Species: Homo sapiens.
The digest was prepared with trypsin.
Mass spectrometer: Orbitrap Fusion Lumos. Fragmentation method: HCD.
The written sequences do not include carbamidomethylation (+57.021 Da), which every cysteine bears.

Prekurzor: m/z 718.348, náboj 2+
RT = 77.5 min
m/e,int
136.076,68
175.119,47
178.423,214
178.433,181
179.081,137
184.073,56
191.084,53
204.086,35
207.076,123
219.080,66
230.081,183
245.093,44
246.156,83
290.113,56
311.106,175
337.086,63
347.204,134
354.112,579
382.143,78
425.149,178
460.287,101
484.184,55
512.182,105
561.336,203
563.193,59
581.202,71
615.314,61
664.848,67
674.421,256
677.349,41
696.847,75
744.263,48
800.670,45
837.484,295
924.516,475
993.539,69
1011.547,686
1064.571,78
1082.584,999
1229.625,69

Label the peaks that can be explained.
y1 +R at 175.119, y2 +A at 246.156, y3 +T at 347.204, y4 +L at 460.287, y5 +T at 561.336, y6 +L at 674.421, y7 +Y at 837.484, y8 +S at 924.516, y9 +S at 1011.547, y10 +A at 1082.584, y11 +M(ox) at 1229.625, y11++ at 615.314, b1 +(carb)-Y at 207.076, b2 +M(ox) at 354.112, b3 +A at 425.149, b4 +S at 512.182, y9-H2O at 993.539, y10-H2O at 1064.571, b2-CH4SO at 290.113, b5-H2O at 581.202, b6-H2O at 744.263, a1 at 179.081, a4 at 484.184, internal M(ox)A-CO at 191.084, internal M(ox)A at 219.080, immonium Y at 136.076

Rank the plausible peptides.
(carb)-YM(ox)ASSYLTLTAR, 85%

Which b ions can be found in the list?
b1, b2, b3 and b4.

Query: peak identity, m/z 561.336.
The ion at m/z 561.336 is y5, corresponding to the last 5 residues (TLTAR), charge 1+.